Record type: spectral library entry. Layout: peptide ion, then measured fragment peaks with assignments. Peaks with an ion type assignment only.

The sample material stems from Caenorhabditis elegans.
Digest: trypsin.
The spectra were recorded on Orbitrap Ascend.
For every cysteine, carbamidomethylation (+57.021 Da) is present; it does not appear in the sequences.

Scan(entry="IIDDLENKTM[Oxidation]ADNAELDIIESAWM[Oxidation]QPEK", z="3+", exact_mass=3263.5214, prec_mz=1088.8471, peak_mz=np.array([1917.876, 1704.810, 1689.767, 1575.774, 1560.723, 1489.686, 1462.687, 1398.693, 1375.642, 1347.665, 1260.614, 1234.578, 1216.578, 1207.076, 1189.576, 1171.573, 1170.581, 1137.047, 1121.493, 1103.485, 1072.523, 1057.497, 1042.544, 1015.983, 1007.475, 1006.980, 992.451, 959.441, 950.933, 950.436, 941.502, 928.452, 905.418, 901.926, 845.387, 841.421, 834.381, 813.394, 780.864, 772.355, 770.383, 745.345, 699.356, 648.302, 570.314, 501.267, 484.239, 483.256, 457.229, 373.208, 344.145, 342.203, 229.118, 227.175, 227.103, 199.180, 147.113]), height=np.array([83, 72, 119, 160, 143, 83, 372, 86, 143, 178, 125, 888, 82, 60, 147, 155, 143, 87, 1000, 109, 85, 170, 100, 226, 116, 67, 814, 632, 216, 91, 82, 136, 386, 117, 229, 72, 721, 64, 351, 86, 125, 60, 97, 316, 73, 150, 148, 78, 192, 633, 69, 96, 59, 134, 59, 248, 85]), ion=["b17", "y14", "b15", "y13", "b14", "b13", "y12", "y12-CH4SO", "b12", "y11", "b11", "y10", "y10-H2O", "b22-H2O^2", "b10", "b10-H2O", "y10-CH4SO", "b20^2", "y9", "y9-H2O", "b19^2", "y9-CH4SO", "b9", "b18^2", "b18-NH3^2", "b18-H2O^2", "y8", "b17^2", "b17-NH3^2", "b17-H2O^2", "b8", "y8-CH4SO", "y7", "b16^2", "b15^2", "y7-CH4SO", "y6", "b7", "b14^2", "b14-NH3^2", "y6-CH4SO", "b13^2", "b6", "y5", "b5", "y4", "y4-NH3", "y4-H2O", "b4", "y3", "int. IDD", "b3", "int. ID", "b2", "int. PE", "a2", "y1"])
Probability: 0.99

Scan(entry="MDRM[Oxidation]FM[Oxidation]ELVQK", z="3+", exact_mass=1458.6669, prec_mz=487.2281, peak_mz=np.array([1086.441, 973.360, 909.360, 763.403, 697.276, 664.821, 656.310, 632.821, 616.365, 607.310, 575.308, 465.897, 422.660, 374.240, 275.171, 258.145, 257.161, 147.113, 130.086, 129.102, 120.081, 104.053, 102.055, 101.071]), height=np.array([123, 152, 109, 112, 217, 1000, 127, 652, 468, 214, 173, 804, 173, 395, 254, 343, 177, 528, 276, 669, 296, 622, 126, 138]), ion=["b8", "b7", "b7-CH4SO", "y6", "b5", "y10^2", "y10-NH3^2", "y10-CH4SO^2", "y5", "y9^2", "y9-CH4SO^2", "prec-CH4SO^3", "b6^2", "y3", "y2", "y2-NH3", "y2-H2O", "y1", "y1-NH3", "y1-H2O", "immonium F", "immonium M", "immonium E", "immonium Q"])
Probability: 0.98

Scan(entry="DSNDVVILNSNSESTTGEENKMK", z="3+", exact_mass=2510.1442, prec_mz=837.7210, peak_mz=np.array([1768.801, 1655.712, 1638.698, 1542.672, 1541.677, 1454.638, 1340.589, 1253.571, 1155.047, 1124.521, 1098.024, 1040.514, 1037.497, 990.980, 982.470, 981.970, 941.446, 936.447, 932.938, 884.904, 876.390, 835.398, 828.361, 819.850, 771.338, 743.358, 630.274, 531.204, 514.180, 513.193, 503.211, 432.136, 414.127, 329.146, 317.109, 230.077, 213.160, 203.066, 202.082, 185.165, 175.072]), height=np.array([42, 76, 39, 49, 44, 41, 48, 55, 54, 86, 112, 197, 51, 1000, 85, 38, 750, 55, 81, 465, 66, 62, 394, 50, 113, 40, 96, 189, 68, 58, 72, 338, 69, 69, 65, 47, 62, 51, 41, 40, 62]), ion=["y16", "y15", "y15-NH3", "y14 M+1", "y14", "y13", "y12", "y11", "y21^2", "y10", "y20^2", "y19^2", "y9", "y18^2", "y18-NH3^2", "y18-H2O^2", "y17^2", "y8", "y17-NH3^2", "y16^2", "y16-NH3^2", "y7", "y15^2", "y15-NH3^2", "y14^2", "b7", "b6", "b5", "b5-NH3", "b5-H2O", "a5", "b4", "b4-H2O", "int. NDV", "b3", "int. ND", "int. VI", "b2", "int. SN", "int. VI-CO", "a2"])
Probability: 0.99

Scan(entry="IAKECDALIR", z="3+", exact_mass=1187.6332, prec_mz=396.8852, peak_mz=np.array([876.424, 858.415, 788.359, 747.381, 717.325, 587.351, 538.282, 533.203, 529.277, 502.763, 494.750, 494.250, 472.324, 401.287, 329.182, 311.172, 288.203, 271.177, 200.139, 185.129, 175.119, 158.093, 157.134, 102.055, 86.096]), height=np.array([886, 121, 37, 432, 33, 182, 586, 40, 51, 343, 26, 26, 375, 301, 102, 48, 248, 49, 217, 71, 238, 27, 108, 53, 1000]), ion=["y7", "y7-H2O", "b7", "y6", "b6", "y5", "y9^2", "int. KECD", "y9-H2O^2", "y8^2", "y8-NH3^2 M+1", "y8-NH3^2", "y4", "y3", "int. AKE", "int. AKE-H2O", "y2", "y2-NH3", "int. AK", "b2", "y1", "y1-NH3", "a2", "immonium E", "immonium L/I"])
Probability: 0.99